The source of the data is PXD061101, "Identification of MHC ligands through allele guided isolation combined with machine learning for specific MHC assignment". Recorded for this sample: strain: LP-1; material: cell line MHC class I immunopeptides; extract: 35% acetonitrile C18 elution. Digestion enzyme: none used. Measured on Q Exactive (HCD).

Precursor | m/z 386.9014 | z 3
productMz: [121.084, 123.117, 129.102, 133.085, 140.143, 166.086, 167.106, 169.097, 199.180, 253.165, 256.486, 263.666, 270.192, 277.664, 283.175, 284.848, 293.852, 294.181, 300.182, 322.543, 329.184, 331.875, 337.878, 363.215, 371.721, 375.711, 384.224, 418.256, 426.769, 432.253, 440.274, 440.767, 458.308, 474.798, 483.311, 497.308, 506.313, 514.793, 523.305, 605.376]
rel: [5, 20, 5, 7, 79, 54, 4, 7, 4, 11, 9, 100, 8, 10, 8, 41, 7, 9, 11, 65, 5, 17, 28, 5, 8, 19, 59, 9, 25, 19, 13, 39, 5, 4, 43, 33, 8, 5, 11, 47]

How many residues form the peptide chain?
9 residues long.

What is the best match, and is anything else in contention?
LRFHGRLLF
How sure: 99%
Not ruled out: none in contention

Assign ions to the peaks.
384.224 = b6++ | 166.086 = y1 | 605.376 = y5 | 440.767 = b7++ | 497.308 = b8++ | 375.711 = b6-NH3++ | 432.253 = b7-NH3++ | 253.165 = b2-NH3 | 523.305 = y8++ | 277.664 = b4++ | 371.721 = y6++ | 270.192 = b2 | 514.793 = y8-NH3++

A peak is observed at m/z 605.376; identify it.
At m/z 605.376: y5, corresponding to the last 5 residues (GRLLF), charge 1+.

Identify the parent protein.
BTB/POZ domain-containing adapter for CUL3-mediated RhoA degradation protein 1 (KCTD13, Q8WZ19), residues 204 to 212.

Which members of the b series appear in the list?
b2, b4, b6, b7 and b8.

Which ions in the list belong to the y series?
y1, y5, y6 and y8.